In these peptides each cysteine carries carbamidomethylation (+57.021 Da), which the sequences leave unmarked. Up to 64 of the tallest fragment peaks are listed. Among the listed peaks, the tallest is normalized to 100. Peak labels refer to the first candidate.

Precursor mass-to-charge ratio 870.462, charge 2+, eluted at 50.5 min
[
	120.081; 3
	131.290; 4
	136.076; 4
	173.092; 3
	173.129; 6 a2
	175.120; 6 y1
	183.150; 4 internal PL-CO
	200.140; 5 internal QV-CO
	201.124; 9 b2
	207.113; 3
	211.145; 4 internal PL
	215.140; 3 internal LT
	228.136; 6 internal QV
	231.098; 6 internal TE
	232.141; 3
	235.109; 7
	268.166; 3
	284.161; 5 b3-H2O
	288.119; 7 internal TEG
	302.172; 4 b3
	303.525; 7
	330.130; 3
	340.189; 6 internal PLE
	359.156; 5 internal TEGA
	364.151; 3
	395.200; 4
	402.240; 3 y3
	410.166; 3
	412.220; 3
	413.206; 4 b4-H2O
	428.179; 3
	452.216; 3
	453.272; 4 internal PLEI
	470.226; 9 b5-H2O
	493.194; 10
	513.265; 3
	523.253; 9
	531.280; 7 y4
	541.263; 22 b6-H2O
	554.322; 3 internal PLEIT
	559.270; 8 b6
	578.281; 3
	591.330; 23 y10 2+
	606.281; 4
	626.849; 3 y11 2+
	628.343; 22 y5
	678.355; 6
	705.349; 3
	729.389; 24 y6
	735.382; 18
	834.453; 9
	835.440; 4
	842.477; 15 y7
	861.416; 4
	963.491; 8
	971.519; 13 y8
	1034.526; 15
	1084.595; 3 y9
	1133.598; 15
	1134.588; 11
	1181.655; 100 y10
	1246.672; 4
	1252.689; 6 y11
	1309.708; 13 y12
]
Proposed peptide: SLTEGAPLEITPEQVR
Confidence: 0.99
Modified residues: none
Elemental formula: C75H126N20O27
Explained intensity: 66%
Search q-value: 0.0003
Stretches of unproven order: S1-L2, Q14-V15

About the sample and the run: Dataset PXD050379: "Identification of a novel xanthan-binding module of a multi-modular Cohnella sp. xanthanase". The sample under study is from Cohnella sp. Sample conditions: strain: 56 VKM B-36720; genome: JAZDQE000000000; material: culture supernatant (secretome); extract: in-gel tryptic digest. The proteins underwent trypsin digestion. Fragment spectra were generated by HCD and measured on Q Exactive HF.